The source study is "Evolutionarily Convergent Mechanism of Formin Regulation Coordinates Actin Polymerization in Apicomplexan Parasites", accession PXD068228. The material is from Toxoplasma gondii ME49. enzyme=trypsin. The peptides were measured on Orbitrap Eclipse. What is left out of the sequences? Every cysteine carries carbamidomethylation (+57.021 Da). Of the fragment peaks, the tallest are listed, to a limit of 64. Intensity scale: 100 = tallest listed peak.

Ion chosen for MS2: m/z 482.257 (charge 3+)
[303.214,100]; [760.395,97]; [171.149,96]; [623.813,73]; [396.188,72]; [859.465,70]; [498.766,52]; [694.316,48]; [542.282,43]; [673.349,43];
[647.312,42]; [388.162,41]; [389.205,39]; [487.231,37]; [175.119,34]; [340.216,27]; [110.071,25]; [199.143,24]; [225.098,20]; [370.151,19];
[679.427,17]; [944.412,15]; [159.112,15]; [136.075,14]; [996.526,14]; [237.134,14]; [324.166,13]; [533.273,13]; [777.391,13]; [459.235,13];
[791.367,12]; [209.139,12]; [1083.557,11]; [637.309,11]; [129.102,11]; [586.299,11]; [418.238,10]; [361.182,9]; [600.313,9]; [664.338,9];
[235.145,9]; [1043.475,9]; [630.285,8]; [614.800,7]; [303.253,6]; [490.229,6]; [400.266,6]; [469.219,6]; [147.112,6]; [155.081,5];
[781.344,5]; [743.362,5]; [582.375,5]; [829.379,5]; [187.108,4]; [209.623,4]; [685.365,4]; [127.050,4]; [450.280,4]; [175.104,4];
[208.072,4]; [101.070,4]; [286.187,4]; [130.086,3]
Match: VVYSHVINDDKR
Reliability: 99%
Modifications: none; Elemental formula: C63H101N19O20; Theoretical neutral mass: 1443.7470 Da; Matched intensity: 70%; From protein: Serine/threonine-protein phosphatase (TGME49_251850, S8GAA8); Position in protein: 745-756; Organism: Toxoplasma gondii; Observed mass: 1443.749 Da; Order not shown by the fragments: none
Annotated peaks: y1 at 175.119; y2 at 303.214; y3 at 418.238; y3 2+ at 209.623; y4 at 533.273; y5 at 647.312; y6 at 760.395; y7 at 859.465; y8 at 996.526; y8 2+ at 498.766; y9 at 1083.557; y9 2+ at 542.282; y10 2+ at 623.813; y11 2+ at 673.349; b2 at 199.143; b5 at 586.299; b6 at 685.365; y2-NH3 at 286.187; y5-NH3 at 630.285; y6-NH3 at 743.362; y11-H2O 2+ at 664.338; a2 at 171.149; internal HV-CO at 209.139; internal SH at 225.098; internal HV at 237.134; internal SHV at 324.166; internal YSH-H2O at 370.151; internal YSH at 388.162; internal VYSH at 487.231; immonium H at 110.071; immonium Y at 136.075